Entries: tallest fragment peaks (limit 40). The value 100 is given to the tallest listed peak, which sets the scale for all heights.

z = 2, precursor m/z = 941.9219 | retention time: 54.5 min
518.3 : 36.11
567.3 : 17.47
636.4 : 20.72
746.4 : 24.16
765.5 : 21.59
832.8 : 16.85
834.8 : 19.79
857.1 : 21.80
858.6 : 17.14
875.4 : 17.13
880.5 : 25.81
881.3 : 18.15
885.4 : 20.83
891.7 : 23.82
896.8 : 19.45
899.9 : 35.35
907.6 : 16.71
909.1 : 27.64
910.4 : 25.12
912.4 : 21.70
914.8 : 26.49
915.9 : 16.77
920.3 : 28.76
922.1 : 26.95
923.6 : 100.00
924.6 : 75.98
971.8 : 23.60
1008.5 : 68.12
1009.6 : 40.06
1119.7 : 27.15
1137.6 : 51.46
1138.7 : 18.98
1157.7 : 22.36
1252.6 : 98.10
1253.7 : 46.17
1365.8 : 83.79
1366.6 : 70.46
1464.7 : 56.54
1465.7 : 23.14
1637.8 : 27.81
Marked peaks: 636.4 = y5 | 765.5 = y6 | 880.5 = y7 | 1008.5 = y9 | 1137.6 = y10 | 1252.6 = y11 | 1365.8 = y12 | 1464.7 = y13 | 518.3 = b5 | 746.4 = b7 | 875.4 = b8 | 1637.8 = b15 | 881.3 = y7 iso1 | 1009.6 = y9 iso1 | 1138.7 = y10 iso1 | 1253.7 = y11 iso1 | 1366.6 = y12 iso1 | 1465.7 = y13 iso1
Top hit: M(ox)GDVVLDEGADEFQDVK
Match probability: 0.99
Modified residues: oxidation on M1
Formula: C79H123N19O32S
Precursor error: -0.5 ppm
Backbone bonds with an ion: 9 of 16
Protein match: DUF502 domain-containing protein (FQA18_15840, A0A558G7L2)
Measured neutral mass: 1881.829 Da
Stretches of unproven order: M1-V4, G9-A10, F13-D15, V16-K17

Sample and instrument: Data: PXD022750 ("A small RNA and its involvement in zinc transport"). The sample derives from Haloferax volcanii. Experimental condition: strain: H66; genotype: wild type; material: cells; extract: cytosolic fraction; medium: Hv-Ca medium with uracil; time: exponential phase (OD650 0.6-0.74). Peptides were produced with trypsin as the protease. Fragmentation by CID; spectra measured on LTQ Orbitrap Velos. Expect fragment mass errors of up to 0.5 m/z.